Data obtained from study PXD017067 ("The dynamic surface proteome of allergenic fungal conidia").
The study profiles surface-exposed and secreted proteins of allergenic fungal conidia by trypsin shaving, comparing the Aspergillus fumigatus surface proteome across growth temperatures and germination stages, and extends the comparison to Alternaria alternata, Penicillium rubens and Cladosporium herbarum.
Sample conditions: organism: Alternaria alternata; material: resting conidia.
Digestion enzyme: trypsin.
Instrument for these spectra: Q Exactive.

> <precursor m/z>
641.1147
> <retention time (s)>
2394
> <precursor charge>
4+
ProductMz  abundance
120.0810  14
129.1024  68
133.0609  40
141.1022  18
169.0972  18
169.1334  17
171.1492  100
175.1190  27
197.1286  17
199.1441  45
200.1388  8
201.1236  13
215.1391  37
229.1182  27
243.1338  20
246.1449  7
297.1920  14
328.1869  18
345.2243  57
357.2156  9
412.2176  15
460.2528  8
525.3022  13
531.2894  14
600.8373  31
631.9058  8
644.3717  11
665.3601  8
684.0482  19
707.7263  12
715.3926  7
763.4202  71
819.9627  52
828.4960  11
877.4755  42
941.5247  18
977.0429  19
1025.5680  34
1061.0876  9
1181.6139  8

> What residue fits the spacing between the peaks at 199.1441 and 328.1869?
The gap amounts to 129.0428; the matching residue is glutamate (E) at residue mass 129.0426.

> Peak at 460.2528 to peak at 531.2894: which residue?
The two peaks differ by 71.0366; this matches alanine (A), residue mass 71.0371.

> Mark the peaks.
175.1190 (y1); 345.2243 (y3); 460.2528 (y4); 531.2894 (y5); 644.3717 (y6); 828.4960 (y8); 600.8373 (y11(2+)); 665.3601 (y12(2+)); 763.4202 (y14(2+)); 819.9627 (y15(2+)); 877.4755 (y16(2+)); 941.5247 (y17(2+)); 977.0429 (y18(2+)); 1025.5680 (y19(2+)); 684.0482 (y19(3+)); 1061.0876 (y20(2+)); 707.7263 (y20(3+)); 199.1441 (b2); 328.1869 (b3); 171.1492 (a2); 141.1022 (int(AP-28)); 169.0972 (int(AP)); 169.1334 (int(PV-28)); 197.1286 (int(PV)); 200.1388 (int(AK)); 201.1236 (int(VE-28)); 215.1391 (int(EI-28)); 229.1182 (int(VE)); 243.1338 (int(EI)); 297.1920 (int(PAK)); 357.2156 (int(KDL)); 412.2176 (int(PAKD)); 525.3022 (int(PAKDL))

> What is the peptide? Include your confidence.
VVEIAPAKDLPVETRDAILADAVR 99%

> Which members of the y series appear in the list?
y1, y3, y4, y5, y6, y8, y11, y12, y14, y15, y16, y17, y18, y19 and y20.

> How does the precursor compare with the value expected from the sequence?
The calculated m/z equals 641.1129; accordingly, the error equals +2.8 ppm.

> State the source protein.
Pyruvate carboxylase (AA0117_g6085, A0A177DP67, Alternaria alternata), residues 285 to 308.